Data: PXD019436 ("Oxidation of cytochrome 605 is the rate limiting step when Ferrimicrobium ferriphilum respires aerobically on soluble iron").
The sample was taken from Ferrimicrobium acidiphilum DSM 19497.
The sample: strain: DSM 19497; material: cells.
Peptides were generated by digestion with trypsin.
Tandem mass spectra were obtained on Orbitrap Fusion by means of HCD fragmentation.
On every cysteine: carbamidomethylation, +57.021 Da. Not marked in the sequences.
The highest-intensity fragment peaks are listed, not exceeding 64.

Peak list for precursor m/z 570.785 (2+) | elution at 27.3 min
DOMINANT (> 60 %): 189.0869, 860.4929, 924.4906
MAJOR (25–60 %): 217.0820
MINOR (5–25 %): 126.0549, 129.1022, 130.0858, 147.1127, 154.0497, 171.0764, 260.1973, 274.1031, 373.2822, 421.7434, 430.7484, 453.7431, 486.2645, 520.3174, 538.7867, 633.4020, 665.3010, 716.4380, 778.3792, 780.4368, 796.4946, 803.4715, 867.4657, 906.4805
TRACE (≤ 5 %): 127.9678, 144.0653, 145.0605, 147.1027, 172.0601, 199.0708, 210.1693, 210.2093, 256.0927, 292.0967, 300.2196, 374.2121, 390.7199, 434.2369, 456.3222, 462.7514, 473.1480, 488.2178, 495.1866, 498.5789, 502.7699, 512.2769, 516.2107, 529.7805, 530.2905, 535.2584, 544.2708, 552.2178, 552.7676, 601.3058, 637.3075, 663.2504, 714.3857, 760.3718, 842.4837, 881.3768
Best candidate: SEGSM(ox)LM(ox)LLK
Probability: 99%
Alternatives: -
Molecular formula: C47H85N11O17S2
Monoisotopic mass: 1139.5566 Da
Matched intensity: 78%
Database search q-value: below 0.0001
Observed mass: 1139.555 Da
Order not shown by the fragments: S1-E2
Assigned peaks: 924.4906 [y8], 860.4929 [y8-CH4SO], 189.0869 [a2], 217.0820 [b2], 633.4020 [y5], 147.1127 [y1], 780.4368 [y6], 520.3174 [y4], 867.4657 [y7], 453.7431 [y8-H2O²⁺], 373.2822 [y3], 260.1973 [y2], 803.4715 [y7-CH4SO], 716.4380 [y6-CH4SO], 274.1031 [b3], 130.0858 [y1-NH3], 538.7867 [precursor-CH4SO²⁺], 129.1022 [y1-H2O], 430.7484 [y8-CH4SO²⁺], 906.4805 [y8-H2O], 390.7199 [y6²⁺], 462.7514 [y8²⁺], 434.2369 [y7²⁺], 456.3222 [y4-CH4SO], 292.0967 [internal-GSM(ox)], 199.0708 [b2-H2O], 256.0927 [b3-H2O], 881.3768 [b8], 374.2121 [internal-LM(ox)L], 145.0605 [internal-GS]